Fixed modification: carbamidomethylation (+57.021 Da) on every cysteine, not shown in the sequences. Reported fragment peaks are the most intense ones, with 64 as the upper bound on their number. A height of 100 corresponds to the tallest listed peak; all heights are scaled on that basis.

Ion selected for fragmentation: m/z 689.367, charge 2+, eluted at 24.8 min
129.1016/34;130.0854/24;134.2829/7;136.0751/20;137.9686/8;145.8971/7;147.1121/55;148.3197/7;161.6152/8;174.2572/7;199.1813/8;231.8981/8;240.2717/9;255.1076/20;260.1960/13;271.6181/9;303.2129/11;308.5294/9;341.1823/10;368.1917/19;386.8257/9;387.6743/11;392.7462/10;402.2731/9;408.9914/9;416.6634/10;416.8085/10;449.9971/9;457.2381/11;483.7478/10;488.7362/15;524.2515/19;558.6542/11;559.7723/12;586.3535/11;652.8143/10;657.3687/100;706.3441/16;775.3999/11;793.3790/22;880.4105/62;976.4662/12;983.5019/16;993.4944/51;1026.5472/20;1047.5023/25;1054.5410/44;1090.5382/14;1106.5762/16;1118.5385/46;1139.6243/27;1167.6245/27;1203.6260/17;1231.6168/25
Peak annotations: 147.1121 y1; 260.1960 y2; 402.2731 y4; 976.4662 b8; 488.7362 b8^2; 1047.5023 b9; 524.2515 b9^2; 1118.5385 b10; 559.7723 b10^2; 1231.6168 b11; 129.1016 y1-18; 130.0854 y1-17; 983.5019 b9-64; 1054.5410 b10-64; 1167.6245 b11-64; 1090.5382 a10; 1203.6260 a11; 657.3687 prec-64^2; 136.0751 imm(Y)
Best hit: ANQRPM[Oxidation]VYAAIK
Reliability: 90%
PTMs: oxidation on M6; Elemental formula: C60H100N18O17S; Monoisotopic mass: 1376.7235 Da; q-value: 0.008; Source protein: Multi antimicrobial extrusion protein MatE (Fjoh_1062, A5FL21); Location: 116-127; Protein's organism: Flavobacterium johnsoniae; Order taken from the database: A1-Y8
Likely co-fragmented peptide: NGTLISSGTGQTSR (2+, m/z 689.85): 706.3441 y7; 793.3790 y8; 880.4105 y9; 993.4944 y10; 1106.5762 y11

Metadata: The sample comes from Flavobacterium johnsoniae UW101. Experimental condition: strain: UW101; extract: SDS-PAGE gel bands, trypsin digest. Protease used: trypsin. The mass spectrometer was Orbitrap Fusion Lumos.